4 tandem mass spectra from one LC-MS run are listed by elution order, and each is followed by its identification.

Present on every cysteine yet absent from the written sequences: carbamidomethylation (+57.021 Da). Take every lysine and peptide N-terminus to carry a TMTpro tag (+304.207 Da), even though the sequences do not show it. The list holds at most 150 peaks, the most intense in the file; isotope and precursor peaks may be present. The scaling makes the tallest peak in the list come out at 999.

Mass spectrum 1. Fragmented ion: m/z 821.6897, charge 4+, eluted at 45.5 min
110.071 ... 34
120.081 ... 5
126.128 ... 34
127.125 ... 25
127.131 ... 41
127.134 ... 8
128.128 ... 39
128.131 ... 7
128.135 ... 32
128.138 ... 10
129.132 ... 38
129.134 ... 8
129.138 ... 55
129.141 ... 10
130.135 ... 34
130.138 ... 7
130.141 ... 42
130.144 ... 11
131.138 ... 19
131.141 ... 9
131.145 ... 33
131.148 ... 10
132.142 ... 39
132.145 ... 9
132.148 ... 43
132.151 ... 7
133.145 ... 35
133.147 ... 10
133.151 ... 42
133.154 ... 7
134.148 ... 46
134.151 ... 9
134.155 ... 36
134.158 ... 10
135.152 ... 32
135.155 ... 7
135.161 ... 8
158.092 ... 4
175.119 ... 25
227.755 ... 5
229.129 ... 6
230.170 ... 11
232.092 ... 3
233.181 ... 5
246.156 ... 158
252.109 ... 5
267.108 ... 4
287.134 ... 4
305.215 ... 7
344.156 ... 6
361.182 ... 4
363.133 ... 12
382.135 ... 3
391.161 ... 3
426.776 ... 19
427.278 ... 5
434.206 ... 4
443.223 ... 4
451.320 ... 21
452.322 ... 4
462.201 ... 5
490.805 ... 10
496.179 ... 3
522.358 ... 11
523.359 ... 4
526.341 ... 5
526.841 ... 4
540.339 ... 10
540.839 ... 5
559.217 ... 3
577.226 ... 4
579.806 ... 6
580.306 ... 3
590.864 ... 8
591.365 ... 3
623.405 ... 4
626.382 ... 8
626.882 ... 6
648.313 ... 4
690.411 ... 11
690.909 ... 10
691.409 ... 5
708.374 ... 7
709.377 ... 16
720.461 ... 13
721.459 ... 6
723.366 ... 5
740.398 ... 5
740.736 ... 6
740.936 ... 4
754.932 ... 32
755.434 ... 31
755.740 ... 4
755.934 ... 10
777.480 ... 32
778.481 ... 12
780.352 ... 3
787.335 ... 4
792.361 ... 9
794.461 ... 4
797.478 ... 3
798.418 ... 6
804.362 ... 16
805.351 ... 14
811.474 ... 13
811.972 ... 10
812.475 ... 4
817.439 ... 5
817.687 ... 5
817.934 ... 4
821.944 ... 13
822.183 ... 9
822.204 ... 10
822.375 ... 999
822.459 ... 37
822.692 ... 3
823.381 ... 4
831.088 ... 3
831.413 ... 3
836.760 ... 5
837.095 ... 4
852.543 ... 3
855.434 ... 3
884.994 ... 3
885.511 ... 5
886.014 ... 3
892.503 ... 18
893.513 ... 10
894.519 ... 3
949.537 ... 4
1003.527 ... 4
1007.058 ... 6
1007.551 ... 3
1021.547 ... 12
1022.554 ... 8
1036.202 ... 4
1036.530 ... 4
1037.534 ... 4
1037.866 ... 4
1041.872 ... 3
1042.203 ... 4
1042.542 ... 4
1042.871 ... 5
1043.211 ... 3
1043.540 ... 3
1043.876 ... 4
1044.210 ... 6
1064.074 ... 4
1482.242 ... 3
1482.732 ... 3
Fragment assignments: H immonium = 110.071 | F immonium = 120.081 | reporter = 126.128 | reporter = 127.125 | reporter = 127.131 | reporter = 127.134 | reporter = 128.128 | reporter = 128.131 | reporter = 128.135 | reporter = 128.138 | reporter = 129.132 | reporter = 129.134 | reporter = 129.138 | reporter = 129.141 | reporter = 130.135 | reporter = 130.138 | reporter = 130.141 | reporter = 130.144 | reporter = 131.138 | reporter = 131.141 | reporter = 131.145 | reporter = 131.148 | reporter = 132.142 | reporter = 132.145 | reporter = 132.148 | reporter = 132.151 | reporter = 133.145 | reporter = 133.147 | reporter = 133.151 | reporter = 133.154 | reporter = 134.148 | reporter = 134.151 | reporter = 134.155 | reporter = 134.158 | reporter = 135.152 | reporter = 135.155 | reporter = 135.161 | cleaved tag = 305.215 | HED internal = 382.135 | FQD internal = 391.161 | b2 2+ = 426.776 | b2 2+ isotope = 427.278 | y1 = 451.320 | y1 isotope = 452.322 | b3 2+ = 490.805 | DNHE internal = 496.179 | y2 = 522.358 | y2 isotope = 523.359 | b4 2+ = 540.339 | b4 2+ isotope = 540.839 | y8 2+ = 579.806 | y8 2+ isotope = 580.306 | b5 2+ = 590.864 | b5 2+ isotope = 591.365 | y3 = 623.405 | b6 2+ = 626.382 | b6 2+ isotope = 626.882 | b7 2+ = 690.411 | b7 2+ isotope = 690.909 | b7 2+ 2nd isotope = 691.409 | y4 = 720.461 | y4 isotope = 721.459 | b8 2+ = 754.932 | b8 2+ isotope = 755.434 | b8 2+ 2nd isotope = 755.934 | y5 = 777.480 | y5 isotope = 778.481 | b9 2+ = 811.474 | b9 2+ isotope = 811.972 | b9 2+ 2nd isotope = 812.475 | parent-NH3 4+ = 817.439 | parent-NH3 4+ isotope = 817.687 | parent-NH3 4+ 2nd isotope = 817.934 | b2 = 852.543 | b17 3+ = 855.434 | y6 = 892.503 | y6 isotope = 893.513 | y6 2nd isotope = 894.519 | y7 = 1021.547 | y7 isotope = 1022.554
Sequence: KDQVTAQEIFQDNHEDGPTAK
Assignment confidence: 99%
Alternatives: nothing close

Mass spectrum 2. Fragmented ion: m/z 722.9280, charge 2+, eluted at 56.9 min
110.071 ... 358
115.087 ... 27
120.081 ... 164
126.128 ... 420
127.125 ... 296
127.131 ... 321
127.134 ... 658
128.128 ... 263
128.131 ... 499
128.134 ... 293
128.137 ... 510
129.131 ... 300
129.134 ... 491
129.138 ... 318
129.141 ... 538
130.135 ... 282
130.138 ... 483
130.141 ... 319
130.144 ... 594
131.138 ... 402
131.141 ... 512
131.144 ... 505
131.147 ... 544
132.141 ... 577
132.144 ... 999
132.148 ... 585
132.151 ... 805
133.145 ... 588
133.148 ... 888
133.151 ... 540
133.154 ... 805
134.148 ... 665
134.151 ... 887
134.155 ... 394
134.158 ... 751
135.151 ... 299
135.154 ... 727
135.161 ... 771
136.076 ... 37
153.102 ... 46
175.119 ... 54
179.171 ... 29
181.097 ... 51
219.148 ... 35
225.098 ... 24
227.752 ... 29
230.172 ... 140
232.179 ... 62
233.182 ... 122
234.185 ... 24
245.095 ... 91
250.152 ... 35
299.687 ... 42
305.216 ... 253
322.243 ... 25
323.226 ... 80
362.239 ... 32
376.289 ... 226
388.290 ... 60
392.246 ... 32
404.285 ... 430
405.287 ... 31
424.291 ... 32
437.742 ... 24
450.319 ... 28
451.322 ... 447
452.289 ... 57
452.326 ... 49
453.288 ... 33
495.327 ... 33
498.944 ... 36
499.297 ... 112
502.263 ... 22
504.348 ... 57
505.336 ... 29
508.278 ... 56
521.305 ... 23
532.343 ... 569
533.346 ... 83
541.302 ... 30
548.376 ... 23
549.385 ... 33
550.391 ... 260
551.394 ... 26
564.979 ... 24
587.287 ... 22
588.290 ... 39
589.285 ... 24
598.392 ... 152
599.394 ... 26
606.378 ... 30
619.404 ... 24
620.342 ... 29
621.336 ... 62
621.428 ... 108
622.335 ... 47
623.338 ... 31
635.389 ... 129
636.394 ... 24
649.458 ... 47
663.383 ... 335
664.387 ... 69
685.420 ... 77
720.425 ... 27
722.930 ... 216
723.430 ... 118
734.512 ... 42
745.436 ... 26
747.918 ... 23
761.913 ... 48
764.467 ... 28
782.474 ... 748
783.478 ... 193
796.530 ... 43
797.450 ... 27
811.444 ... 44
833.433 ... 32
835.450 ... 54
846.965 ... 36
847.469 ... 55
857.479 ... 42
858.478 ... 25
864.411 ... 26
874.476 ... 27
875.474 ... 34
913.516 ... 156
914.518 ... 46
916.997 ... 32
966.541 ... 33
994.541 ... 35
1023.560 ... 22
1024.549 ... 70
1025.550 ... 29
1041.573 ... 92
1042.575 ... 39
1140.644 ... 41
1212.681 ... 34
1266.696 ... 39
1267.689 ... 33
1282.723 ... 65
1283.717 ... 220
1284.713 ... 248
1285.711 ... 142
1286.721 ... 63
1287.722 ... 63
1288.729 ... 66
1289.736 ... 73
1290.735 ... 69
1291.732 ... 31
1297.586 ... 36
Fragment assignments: F immonium = 120.081 | reporter = 126.128 | reporter = 127.125 | reporter = 127.131 | reporter = 127.134 | reporter = 128.128 | reporter = 128.131 | reporter = 128.134 | reporter = 128.137 | reporter = 129.131 | reporter = 129.134 | reporter = 129.138 | reporter = 129.141 | reporter = 130.135 | reporter = 130.138 | reporter = 130.141 | reporter = 130.144 | reporter = 131.138 | reporter = 131.141 | reporter = 131.144 | reporter = 131.147 | reporter = 132.141 | reporter = 132.144 | reporter = 132.148 | reporter = 132.151 | reporter = 133.145 | reporter = 133.148 | reporter = 133.151 | reporter = 133.154 | reporter = 134.148 | reporter = 134.151 | reporter = 134.155 | reporter = 134.158 | reporter = 135.151 | reporter = 135.154 | reporter = 135.161 | cleaved tag = 305.216 | a1 = 376.289 | b1 = 404.285 | b1 isotope = 405.287 | y1 = 451.322 | y1 isotope = 452.326 | a2 = 504.348 | b2 = 532.343 | b2 isotope = 533.346 | y2 = 598.392 | y2 isotope = 599.394 | a3 = 635.389 | a3 isotope = 636.394 | b3 = 663.383 | b3 isotope = 664.387 | y3 = 685.420 | parent 2+ = 722.930 | parent 2+ isotope = 723.430 | y4-H2O = 764.467 | y4 = 782.474 | y4 isotope = 783.478 | b5 = 847.469 | y5 = 913.516 | y5 isotope = 914.518 | a6 = 966.541 | b6 = 994.541 | y6-H2O = 1023.560 | y6-NH3 = 1024.549 | y6-NH3 isotope = 1025.550 | y6 = 1041.573 | y6 isotope = 1042.575
Sequence: VQMPSFK
Assignment confidence: 99%
Alternatives: nothing close

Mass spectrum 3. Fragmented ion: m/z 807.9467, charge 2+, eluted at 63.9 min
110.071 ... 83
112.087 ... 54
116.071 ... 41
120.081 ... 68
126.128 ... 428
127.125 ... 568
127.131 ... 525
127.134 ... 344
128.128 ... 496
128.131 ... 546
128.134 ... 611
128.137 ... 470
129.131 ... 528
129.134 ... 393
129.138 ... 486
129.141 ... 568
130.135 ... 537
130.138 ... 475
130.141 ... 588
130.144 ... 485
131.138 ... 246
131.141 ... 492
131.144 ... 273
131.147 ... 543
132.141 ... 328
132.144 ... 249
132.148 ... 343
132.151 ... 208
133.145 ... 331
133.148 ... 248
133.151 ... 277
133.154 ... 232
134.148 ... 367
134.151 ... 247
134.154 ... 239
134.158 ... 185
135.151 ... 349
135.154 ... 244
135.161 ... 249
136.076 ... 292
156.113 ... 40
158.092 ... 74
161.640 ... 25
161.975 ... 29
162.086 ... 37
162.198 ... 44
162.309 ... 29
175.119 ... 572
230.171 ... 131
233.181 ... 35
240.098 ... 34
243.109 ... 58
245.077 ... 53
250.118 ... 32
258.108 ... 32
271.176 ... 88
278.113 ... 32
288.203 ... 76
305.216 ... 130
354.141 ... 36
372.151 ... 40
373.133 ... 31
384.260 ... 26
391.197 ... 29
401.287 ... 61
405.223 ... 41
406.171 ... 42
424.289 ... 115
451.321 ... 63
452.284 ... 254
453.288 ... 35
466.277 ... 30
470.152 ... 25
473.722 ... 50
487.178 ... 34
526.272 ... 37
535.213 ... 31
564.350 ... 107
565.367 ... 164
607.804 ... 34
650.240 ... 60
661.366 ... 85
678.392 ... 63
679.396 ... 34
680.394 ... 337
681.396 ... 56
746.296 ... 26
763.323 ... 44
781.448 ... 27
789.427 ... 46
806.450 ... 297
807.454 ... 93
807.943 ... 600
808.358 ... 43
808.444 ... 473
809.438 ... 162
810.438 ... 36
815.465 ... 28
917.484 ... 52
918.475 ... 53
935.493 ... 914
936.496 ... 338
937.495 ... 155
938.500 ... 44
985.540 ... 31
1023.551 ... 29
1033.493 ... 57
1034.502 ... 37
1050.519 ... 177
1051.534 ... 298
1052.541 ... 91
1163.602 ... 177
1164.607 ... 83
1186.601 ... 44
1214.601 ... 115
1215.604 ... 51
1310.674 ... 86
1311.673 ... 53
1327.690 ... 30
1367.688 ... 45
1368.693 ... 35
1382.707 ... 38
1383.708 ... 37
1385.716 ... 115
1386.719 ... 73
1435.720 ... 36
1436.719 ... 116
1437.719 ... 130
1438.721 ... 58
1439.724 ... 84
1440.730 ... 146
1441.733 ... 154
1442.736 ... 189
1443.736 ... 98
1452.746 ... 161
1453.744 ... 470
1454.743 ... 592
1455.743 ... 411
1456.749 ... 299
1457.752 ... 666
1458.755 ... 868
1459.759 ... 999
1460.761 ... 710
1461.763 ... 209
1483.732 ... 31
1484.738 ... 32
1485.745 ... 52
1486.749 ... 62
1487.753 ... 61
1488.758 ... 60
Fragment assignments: R-NH3 immonium = 112.087 | F immonium = 120.081 | reporter = 126.128 | reporter = 127.125 | reporter = 127.131 | reporter = 127.134 | reporter = 128.128 | reporter = 128.131 | reporter = 128.134 | reporter = 128.137 | reporter = 129.131 | reporter = 129.134 | reporter = 129.138 | reporter = 129.141 | reporter = 130.135 | reporter = 130.138 | reporter = 130.141 | reporter = 130.144 | reporter = 131.138 | reporter = 131.141 | reporter = 131.144 | reporter = 131.147 | reporter = 132.141 | reporter = 132.144 | reporter = 132.148 | reporter = 132.151 | reporter = 133.145 | reporter = 133.148 | reporter = 133.151 | reporter = 133.154 | reporter = 134.148 | reporter = 134.151 | reporter = 134.154 | reporter = 134.158 | reporter = 135.151 | reporter = 135.154 | reporter = 135.161 | Y immonium = 136.076 | y1-NH3 = 158.092 | y1 = 175.119 | y2-NH3 = 271.176 | y2 = 288.203 | cleaved tag = 305.216 | EQN-H2O internal = 354.141 | EQN internal = 372.151 | DEQ internal = 373.133 | y3-NH3 = 384.260 | NYI internal = 391.197 | y3 = 401.287 | QNY internal = 406.171 | a1 = 424.289 | b1 = 452.284 | b1 isotope = 453.288 | DEQN internal = 487.178 | EQNY internal = 535.213 | y4 = 564.350 | b2 = 565.367 | y5-NH3 = 661.366 | y5 = 678.392 | y5 isotope = 679.396 | b3 = 680.394 | b3 isotope = 681.396 | y6-NH3 = 789.427 | parent 2+ = 807.943 | parent 2+ isotope = 808.444 | y7-H2O = 917.484 | y7-NH3 = 918.475 | y7 = 935.493 | y7 isotope = 936.496 | y7 2nd isotope = 937.495 | y7 3rd isotope = 938.500 | y8-NH3 = 1033.493 | y8-NH3 isotope = 1034.502 | y8 = 1050.519 | b6 = 1051.534 | b6 isotope = 1052.541 | y9 = 1163.602 | y9 isotope = 1164.607 | a7 = 1186.601 | b7 = 1214.601 | b7 isotope = 1215.604 | b8 = 1327.690
Sequence: FIDEQNYILR
Assignment confidence: 99%
Alternatives: nothing close

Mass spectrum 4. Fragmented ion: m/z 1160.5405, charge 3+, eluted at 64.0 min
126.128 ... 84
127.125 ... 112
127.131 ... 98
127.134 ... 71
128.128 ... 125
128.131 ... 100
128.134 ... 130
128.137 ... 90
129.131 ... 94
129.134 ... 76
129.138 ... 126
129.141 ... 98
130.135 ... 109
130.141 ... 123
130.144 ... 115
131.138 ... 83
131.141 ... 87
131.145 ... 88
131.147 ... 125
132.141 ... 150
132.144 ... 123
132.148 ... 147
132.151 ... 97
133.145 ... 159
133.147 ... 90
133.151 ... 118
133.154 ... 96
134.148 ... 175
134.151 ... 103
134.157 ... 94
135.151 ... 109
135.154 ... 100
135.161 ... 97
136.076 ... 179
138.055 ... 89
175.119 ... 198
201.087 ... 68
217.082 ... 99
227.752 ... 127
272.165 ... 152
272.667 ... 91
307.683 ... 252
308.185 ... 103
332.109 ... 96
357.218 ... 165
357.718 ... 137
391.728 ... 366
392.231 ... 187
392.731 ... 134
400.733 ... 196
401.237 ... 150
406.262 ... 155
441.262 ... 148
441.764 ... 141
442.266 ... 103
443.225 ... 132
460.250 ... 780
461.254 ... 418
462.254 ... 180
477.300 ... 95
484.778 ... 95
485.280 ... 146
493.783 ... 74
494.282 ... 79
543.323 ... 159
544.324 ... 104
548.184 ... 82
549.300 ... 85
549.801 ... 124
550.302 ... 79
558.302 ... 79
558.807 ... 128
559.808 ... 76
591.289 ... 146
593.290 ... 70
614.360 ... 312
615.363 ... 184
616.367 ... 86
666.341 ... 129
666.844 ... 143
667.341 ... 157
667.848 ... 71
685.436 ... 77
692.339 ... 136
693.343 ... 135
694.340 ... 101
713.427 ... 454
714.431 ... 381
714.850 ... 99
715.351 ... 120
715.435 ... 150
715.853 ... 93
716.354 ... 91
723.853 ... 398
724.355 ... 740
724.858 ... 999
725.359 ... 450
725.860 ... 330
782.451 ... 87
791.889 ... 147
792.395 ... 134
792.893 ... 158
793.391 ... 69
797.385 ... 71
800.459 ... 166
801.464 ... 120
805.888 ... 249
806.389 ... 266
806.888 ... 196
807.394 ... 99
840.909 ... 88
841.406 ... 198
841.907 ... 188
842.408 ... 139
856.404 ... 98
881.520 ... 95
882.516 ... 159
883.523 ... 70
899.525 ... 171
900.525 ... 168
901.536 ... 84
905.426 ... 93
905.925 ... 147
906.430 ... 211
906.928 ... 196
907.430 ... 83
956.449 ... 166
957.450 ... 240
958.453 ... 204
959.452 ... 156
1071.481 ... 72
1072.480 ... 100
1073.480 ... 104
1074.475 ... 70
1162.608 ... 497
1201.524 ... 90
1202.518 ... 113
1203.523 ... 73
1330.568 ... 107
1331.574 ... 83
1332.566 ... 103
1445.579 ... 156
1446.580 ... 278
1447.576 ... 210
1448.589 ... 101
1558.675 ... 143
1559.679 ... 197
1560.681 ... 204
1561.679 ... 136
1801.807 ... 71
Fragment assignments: reporter = 126.128 | reporter = 127.125 | reporter = 127.131 | reporter = 127.134 | reporter = 128.128 | reporter = 128.131 | reporter = 128.134 | reporter = 128.137 | reporter = 129.131 | reporter = 129.134 | reporter = 129.138 | reporter = 129.141 | reporter = 130.135 | reporter = 130.141 | reporter = 130.144 | reporter = 131.138 | reporter = 131.141 | reporter = 131.145 | reporter = 131.147 | reporter = 132.141 | reporter = 132.144 | reporter = 132.148 | reporter = 132.151 | reporter = 133.145 | reporter = 133.147 | reporter = 133.151 | reporter = 133.154 | reporter = 134.148 | reporter = 134.151 | reporter = 134.157 | reporter = 135.151 | reporter = 135.154 | reporter = 135.161 | Y immonium = 136.076 | y1 = 175.119 | AE internal = 201.087 | SE internal = 217.082 | b2 2+ = 272.165 | b2 2+ isotope = 272.667 | b3 2+ = 307.683 | b3 2+ isotope = 308.185 | TDD internal = 332.109 | b4 2+ = 357.218 | b4 2+ isotope = 357.718 | b5-H2O 2+ = 391.728 | b5-H2O 2+ isotope = 392.231 | b5-H2O 2+ 2nd isotope = 392.731 | b5 2+ = 400.733 | b5 2+ isotope = 401.237 | b1 = 406.262 | b6-H2O 2+ = 441.262 | b6-H2O 2+ isotope = 441.764 | b6-H2O 2+ 2nd isotope = 442.266 | y4-NH3 = 443.225 | y4 = 460.250 | y4 isotope = 461.254 | y4 2nd isotope = 462.254 | b7-H2O 2+ = 484.778 | b7 2+ = 493.783 | b7 2+ isotope = 494.282 | b2 = 543.323 | b2 isotope = 544.324 | b8-H2O 2+ = 549.300 | b8 2+ = 558.302 | y5 = 591.289 | b3 = 614.360 | b3 isotope = 615.363 | b3 2nd isotope = 616.367 | b10 2+ = 666.341 | b10 2+ isotope = 666.844 | b10 2+ 2nd isotope = 667.341 | b10 2+ 3rd isotope = 667.848 | a4 = 685.436 | y6 = 692.339 | b4 = 713.427 | b4 isotope = 714.431 | b11-H2O 2+ = 714.850 | b11-H2O 2+ isotope = 715.351 | b4 2nd isotope = 715.435 | b11-H2O 2+ 2nd isotope = 715.853 | b11-H2O 2+ 3rd isotope = 716.354 | b11 2+ = 723.853 | b5-H2O = 782.451 | b5 = 800.459 | b5 isotope = 801.464 | b13 2+ = 840.909 | b6-H2O = 881.520 | b6 = 899.525 | b6 isotope = 900.525 | b14 2+ = 905.426 | b14 2+ isotope = 905.925 | b14 2+ 2nd isotope = 906.430 | b14 2+ 3rd isotope = 906.928 | y8 = 956.449 | y9 = 1071.481
Sequence: THAVSVSETDDYAEIIDEEDTYTMPSTR
Assignment confidence: 99%
Alternatives: nothing close

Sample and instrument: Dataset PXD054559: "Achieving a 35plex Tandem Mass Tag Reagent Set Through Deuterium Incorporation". The material is from Homo sapiens. The sample: material: cells. Cleaved with trypsin. Fragmentation was done with HCD.